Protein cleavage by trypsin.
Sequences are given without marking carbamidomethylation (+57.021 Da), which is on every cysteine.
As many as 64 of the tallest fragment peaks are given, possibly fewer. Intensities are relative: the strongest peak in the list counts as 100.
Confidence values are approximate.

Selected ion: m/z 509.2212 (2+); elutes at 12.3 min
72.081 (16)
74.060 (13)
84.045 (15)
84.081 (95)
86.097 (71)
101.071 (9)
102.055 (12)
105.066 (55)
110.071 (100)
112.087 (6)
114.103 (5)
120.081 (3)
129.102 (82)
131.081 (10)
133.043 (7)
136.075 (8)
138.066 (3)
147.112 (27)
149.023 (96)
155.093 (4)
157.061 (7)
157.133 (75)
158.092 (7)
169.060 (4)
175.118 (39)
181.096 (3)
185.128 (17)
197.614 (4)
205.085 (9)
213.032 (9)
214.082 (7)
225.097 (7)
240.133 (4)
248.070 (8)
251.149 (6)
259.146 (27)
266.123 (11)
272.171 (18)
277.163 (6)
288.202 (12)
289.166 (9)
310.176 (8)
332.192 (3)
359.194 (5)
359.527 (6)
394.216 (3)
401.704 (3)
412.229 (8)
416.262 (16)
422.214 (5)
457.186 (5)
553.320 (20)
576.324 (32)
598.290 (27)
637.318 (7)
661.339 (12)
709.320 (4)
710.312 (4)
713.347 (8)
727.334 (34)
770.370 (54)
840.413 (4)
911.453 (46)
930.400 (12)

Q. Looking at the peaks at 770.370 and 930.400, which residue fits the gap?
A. The interval measures 160.030 and matches cysteine (C) with carbamidomethylation, residue mass 160.031.

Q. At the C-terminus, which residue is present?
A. R, arginine.

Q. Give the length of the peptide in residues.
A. Its length is 8 residues.

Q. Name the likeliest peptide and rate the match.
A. SCGCHQLR
Assignment confidence: firm
Close rivals: n/a

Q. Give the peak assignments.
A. immonium H = 110.071, immonium L/I = 86.097, y6 = 770.370, y1 = 175.118, y4 = 553.320, y3 = 416.262, immonium Q-NH3 = 84.045, y2 = 288.202, y7 = 930.400, immonium Q = 101.071, b2 = 248.070, y5 = 713.347, immonium C(cam) = 133.043, y1-NH3 = 158.092, y4++ = 277.163, immonium R-NH3 = 112.087, y7-NH3++ = 457.186